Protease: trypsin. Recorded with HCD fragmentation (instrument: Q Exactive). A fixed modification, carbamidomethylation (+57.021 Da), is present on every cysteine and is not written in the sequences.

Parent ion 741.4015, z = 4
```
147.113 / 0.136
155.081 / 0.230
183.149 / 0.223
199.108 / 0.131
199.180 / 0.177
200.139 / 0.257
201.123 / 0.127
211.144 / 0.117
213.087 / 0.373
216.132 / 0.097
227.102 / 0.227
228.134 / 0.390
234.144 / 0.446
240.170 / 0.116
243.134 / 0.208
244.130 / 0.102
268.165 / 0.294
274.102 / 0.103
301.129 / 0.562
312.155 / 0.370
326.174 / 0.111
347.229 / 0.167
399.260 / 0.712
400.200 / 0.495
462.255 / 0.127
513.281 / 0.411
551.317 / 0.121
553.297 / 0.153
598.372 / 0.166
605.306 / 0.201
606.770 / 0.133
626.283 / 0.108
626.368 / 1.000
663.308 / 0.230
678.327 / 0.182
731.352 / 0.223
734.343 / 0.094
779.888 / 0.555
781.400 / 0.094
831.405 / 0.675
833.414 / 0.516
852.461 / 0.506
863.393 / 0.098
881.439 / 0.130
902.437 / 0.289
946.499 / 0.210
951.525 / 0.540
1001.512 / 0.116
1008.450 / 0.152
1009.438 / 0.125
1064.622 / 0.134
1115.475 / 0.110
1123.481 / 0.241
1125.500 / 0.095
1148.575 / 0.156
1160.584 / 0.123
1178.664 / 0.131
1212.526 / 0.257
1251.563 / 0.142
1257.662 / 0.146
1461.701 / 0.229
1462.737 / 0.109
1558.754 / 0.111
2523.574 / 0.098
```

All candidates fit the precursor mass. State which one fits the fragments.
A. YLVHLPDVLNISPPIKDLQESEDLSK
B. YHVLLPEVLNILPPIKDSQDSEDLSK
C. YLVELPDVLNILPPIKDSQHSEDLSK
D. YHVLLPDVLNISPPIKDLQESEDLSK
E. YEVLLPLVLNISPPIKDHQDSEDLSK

The answer is YHVLLPEVLNILPPIKDSQDSEDLSK, option B.

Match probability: 0.99
Fragment ions: {"147.113": "y1", "234.144": "y2", "347.229": "y3", "462.255": "y4", "678.327": "y6", "1008.450": "y9", "1123.481": "y10", "1251.563": "y11", "626.283": "y11 2+", "1461.701": "y13", "731.352": "y13 2+", "1558.754": "y14", "779.888": "y14 2+", "301.129": "b2", "400.200": "b3", "513.281": "b4", "626.368": "b5", "852.461": "b7", "951.525": "b8", "1064.622": "b9", "1178.664": "b10", "216.132": "y2-H2O", "1160.584": "y21-NH3 2+", "598.372": "a5", "183.149": "internal-LP-CO", "199.108": "internal-PE-CO", "200.139": "internal-LN-CO", "201.123": "internal-LS", "211.144": "internal-LP", "227.102": "internal-PE", "228.134": "internal-LN", "244.130": "internal-KD", "551.317": "internal-PPIKD", "553.297": "internal-PEVLN"}